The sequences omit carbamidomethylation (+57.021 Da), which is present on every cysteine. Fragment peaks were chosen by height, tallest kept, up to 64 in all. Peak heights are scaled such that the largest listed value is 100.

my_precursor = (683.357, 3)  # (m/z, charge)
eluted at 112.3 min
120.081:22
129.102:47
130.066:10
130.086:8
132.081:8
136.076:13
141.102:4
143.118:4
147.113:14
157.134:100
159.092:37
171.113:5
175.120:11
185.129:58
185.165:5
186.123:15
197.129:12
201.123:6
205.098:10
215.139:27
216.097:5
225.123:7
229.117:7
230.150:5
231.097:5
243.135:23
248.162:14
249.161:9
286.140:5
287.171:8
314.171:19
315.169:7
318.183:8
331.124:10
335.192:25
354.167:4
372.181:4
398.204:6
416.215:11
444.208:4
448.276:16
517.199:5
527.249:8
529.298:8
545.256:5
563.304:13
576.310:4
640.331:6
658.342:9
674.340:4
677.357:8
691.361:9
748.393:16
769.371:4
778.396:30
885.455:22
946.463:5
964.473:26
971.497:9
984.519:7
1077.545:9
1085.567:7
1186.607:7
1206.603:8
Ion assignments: 129.102 [y1-H2O], 130.086 [y1-NH3], 147.113 [y1], 157.134 [a2], 159.092 [y3-H2O++], 185.129 [b2], 186.123 [internal GK], 201.123 [internal LS], 215.139 [internal LE-CO], 216.097 [internal SQ], 225.123 [internal LE-H2O], 229.117 [internal DL], 230.150 [y2-H2O], 231.097 [internal ET], 243.135 [internal LE], 248.162 [y2], 287.171 [internal TGK], 314.171 [b3], 331.124 [internal SQD], 335.192 [y3], 416.215 [internal ETGK], 444.208 [internal SQDL], 448.276 [y4], 563.304 [y5], 674.340 [y6-NH3], 677.357 [precursor-H2O+++], 691.361 [y6], 778.396 [y7], 946.463 [y8-H2O], 964.473 [y8], 971.497 [b9], 1077.545 [y9], 1206.603 [y10]
Leading candidate: ALELETGKEIWSQDLSTK
Match confidence: 0.99
PTMs: none
Molecular formula: C90H146N22O32
Calculated mass: 2047.0474 Da
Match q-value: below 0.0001
From protein: Outer membrane protein assembly factor BamB (bamB, B4EZT0)
Location: 80-97

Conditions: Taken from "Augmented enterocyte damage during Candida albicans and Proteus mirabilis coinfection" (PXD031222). Species listed for the study: Candida albicans and Proteus mirabilis HI4320. The sample: strain: HI4320; medium: KBM cell culture medium; treatment: none (unconditioned medium); time: 5 h. Digestion protease: trypsin. MS/MS acquired on Q Exactive HF.